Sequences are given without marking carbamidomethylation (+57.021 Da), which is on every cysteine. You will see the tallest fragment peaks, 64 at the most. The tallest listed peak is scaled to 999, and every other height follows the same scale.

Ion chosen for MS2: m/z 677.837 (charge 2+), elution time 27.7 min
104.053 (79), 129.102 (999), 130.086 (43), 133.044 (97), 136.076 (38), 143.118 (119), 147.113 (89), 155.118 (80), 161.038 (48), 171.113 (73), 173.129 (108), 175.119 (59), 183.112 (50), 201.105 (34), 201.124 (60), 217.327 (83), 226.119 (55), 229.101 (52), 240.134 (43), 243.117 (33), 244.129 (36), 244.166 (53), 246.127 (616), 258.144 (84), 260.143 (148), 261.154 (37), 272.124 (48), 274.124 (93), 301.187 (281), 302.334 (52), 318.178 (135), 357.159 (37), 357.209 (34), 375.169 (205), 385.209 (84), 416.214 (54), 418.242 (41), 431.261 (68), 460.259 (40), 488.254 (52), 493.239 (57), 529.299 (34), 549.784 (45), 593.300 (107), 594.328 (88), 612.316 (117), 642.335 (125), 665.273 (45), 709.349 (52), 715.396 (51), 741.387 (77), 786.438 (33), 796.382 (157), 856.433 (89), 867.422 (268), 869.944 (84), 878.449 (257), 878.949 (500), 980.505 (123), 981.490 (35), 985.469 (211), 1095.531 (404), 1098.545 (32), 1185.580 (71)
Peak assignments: {"y1+ +K": 147.113, "y2+ +N": 261.154, "y3+ +G": 318.178, "y4+ +L": 431.261, "y5+ +Y": 594.328, "y6+ +D": 709.349, "y7+ +S": 796.382, "y8+ +A": 867.422, "y9+ +I": 980.505, "y10+ +D": 1095.531, "y11++ +K": 612.316, "b2+ +MK": 260.143, "b3+ +D": 375.169, "b4+ +I": 488.254, "y1-H2O+": 129.102, "y1-NH3+": 130.086, "y2-NH3+": 244.129, "b2-NH3+": 243.117, "b3-H2O+": 357.159, "a4+": 460.259, "imm. M": 104.053, "imm. Y": 136.076}
Leading candidate: MKDIASDYLGNK
Match probability: 99%
Modified residues: none; Theoretical neutral mass: 1353.6599 Da; Explained intensity: 43%; Cleavages seen: 11 of 11; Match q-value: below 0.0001; Species: Giardia duodenalis; Observed mass: 1353.659 Da; Order not fixed by the main ion series: none
Looks chimeric with: GISIEDVSHTAAR/2 at m/z 678.35, with b2+ 171.113, y1+ 175.119, b3+ 258.144, y4+ 418.242, y6+ 642.335, y8+ 856.433, y9+ 985.469, y11+ 1185.580

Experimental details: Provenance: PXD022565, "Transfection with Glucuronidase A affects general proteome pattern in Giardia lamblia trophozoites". The sample derives from Giardia duodenalis assemblage B. The study tests how stable transfection with a plasmid expressing a foreign gene (E. coli glucuronidase A, GusA, with a puromycin resistance marker) changes the whole proteome of Giardia lamblia WBC6 trophozoites. Untransfected and GusA-transfected trophozoites were compared by label-free shotgun proteomics with three biological replicates each and three repeat injections. The sample: strain: WBC6; material: trophozoites; genotype: wild type (untransfected); medium: modified TYI-S-33. Enzyme: trypsin. Mass spectrometer: Q Exactive HF. Fragmentation method: HCD.